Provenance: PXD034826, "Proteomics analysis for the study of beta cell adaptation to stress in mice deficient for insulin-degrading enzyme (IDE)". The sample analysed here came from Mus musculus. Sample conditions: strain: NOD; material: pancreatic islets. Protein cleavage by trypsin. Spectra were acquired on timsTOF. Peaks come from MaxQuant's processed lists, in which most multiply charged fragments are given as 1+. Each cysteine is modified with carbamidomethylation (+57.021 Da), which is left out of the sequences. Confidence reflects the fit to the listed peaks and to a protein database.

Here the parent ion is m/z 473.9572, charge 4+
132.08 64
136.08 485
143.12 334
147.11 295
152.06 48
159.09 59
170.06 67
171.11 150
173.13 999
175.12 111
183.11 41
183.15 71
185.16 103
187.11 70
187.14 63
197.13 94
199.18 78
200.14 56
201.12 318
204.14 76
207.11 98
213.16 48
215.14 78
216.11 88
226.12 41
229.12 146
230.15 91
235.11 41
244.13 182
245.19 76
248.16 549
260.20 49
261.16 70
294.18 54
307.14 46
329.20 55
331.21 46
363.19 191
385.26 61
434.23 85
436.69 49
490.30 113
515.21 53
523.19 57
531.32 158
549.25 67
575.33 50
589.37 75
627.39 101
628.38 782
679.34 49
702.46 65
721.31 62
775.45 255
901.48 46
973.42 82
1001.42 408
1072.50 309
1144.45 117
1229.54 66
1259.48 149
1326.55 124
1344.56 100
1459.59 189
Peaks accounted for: Imm-Y at 136.08; y1+ at 147.11; a2+ at 173.13; b2-H2O+ at 183.11; b2+ at 201.12; y2-H2O+ at 230.15; y2+ at 248.16; y3+ at 363.19; y4+ at 434.23; y5+ at 549.25; b11+ at 1229.54; b12-H2O+ at 1326.55; b12+ at 1344.56; b13+ at 1459.59
Putative peptide: SIVDLYTGNVEDDADTK, carrying a calcium ion in place of two protons (+37.947 Da) at an undetermined site (uncertain)
Precursor neutral mass: 1891.800 Da